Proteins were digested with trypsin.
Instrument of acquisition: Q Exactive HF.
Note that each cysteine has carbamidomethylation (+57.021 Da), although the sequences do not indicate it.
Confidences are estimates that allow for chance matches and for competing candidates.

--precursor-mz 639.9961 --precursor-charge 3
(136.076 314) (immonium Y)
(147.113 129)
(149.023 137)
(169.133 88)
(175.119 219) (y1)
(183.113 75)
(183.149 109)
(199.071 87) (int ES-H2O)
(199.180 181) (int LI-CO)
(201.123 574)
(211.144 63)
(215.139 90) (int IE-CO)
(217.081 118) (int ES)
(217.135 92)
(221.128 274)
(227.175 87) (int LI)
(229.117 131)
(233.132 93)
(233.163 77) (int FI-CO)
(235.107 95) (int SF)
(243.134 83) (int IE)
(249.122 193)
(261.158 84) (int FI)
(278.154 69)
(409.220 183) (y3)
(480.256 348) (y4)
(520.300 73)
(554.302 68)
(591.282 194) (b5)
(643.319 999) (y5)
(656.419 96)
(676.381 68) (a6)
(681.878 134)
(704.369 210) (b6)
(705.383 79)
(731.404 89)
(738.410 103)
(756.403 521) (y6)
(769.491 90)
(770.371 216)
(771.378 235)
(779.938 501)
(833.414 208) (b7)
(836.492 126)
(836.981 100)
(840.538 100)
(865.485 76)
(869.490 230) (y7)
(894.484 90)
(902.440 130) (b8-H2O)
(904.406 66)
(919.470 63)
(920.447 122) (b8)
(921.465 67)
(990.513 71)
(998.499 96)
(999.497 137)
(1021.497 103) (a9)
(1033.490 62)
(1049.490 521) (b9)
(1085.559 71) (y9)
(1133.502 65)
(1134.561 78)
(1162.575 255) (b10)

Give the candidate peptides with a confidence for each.
ARESFIESELIYAYAR
Chance of being right: 99%
Alternatives: none

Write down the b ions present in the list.
b5, b6, b7, b8, b9 and b10.

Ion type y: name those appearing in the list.
y1, y3, y4, y5, y6, y7 and y9.